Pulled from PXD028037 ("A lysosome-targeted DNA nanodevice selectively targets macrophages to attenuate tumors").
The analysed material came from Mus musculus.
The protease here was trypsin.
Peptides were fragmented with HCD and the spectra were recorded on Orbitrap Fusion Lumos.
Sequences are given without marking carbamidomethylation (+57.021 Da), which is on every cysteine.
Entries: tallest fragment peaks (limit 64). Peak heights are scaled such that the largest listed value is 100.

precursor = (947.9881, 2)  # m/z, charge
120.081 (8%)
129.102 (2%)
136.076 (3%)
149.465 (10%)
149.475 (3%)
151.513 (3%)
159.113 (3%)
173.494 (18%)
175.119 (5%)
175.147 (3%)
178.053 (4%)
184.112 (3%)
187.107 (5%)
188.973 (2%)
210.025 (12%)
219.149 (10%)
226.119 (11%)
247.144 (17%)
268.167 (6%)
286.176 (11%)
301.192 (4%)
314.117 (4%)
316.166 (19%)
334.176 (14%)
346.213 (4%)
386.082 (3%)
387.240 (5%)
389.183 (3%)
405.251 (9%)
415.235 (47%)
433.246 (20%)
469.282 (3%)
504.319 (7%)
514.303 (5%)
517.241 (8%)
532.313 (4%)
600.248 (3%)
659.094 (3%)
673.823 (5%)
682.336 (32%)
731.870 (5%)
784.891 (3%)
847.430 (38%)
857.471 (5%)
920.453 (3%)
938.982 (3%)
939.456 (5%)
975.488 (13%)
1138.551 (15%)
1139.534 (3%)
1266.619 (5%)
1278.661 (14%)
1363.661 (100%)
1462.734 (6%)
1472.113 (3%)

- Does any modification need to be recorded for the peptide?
  No.

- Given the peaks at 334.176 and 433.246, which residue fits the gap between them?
  Taking the difference yields 99.070, in agreement with valine (V), residue mass 99.068.

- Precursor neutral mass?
  The expression (m/z − 1.00728) × 2 evaluates to 1893.962 Da.

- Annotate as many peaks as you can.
  - y1+, 175.119
- y9+, 847.430
- y10+, 975.488
- y11+, 1138.551
- y12+, 1266.619
- y13+, 1363.661
- y13++, 682.336
- y14+, 1462.734
- y14++, 731.870
- b2+, 247.144
- b3+, 334.176
- b4+, 433.246
- b5+, 532.313
- y13-NH3++, 673.823
- b3-H2O+, 316.166
- b4-H2O+, 415.235
- b5-H2O+, 514.303
- a2+, 219.149
- a4+, 405.251
- a5+, 504.319
- precursor-H2O++, 938.982
- internal VS-CO, 159.113
- internal VS, 187.107
- internal PQ, 226.119
- internal VSV-H2O, 268.167
- internal VSV, 286.176
- internal PQY, 389.183
- internal PQYQ, 517.241
- imm. F, 120.081
- imm. Y, 136.076

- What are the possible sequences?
  FVSVVPQYQPSVSSAGSR, probability 99%

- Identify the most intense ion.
  The ion y13+ accounts for m/z 1363.661: the last 13 residues (PQYQPSVSSAGSR), charge 1+.

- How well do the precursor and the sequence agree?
  The expected m/z is 947.9865, making the error +1.7 ppm.

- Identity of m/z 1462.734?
  For m/z 1462.734, the assignment is y14+: the last 14 residues (VPQYQPSVSSAGSR), charge 1+.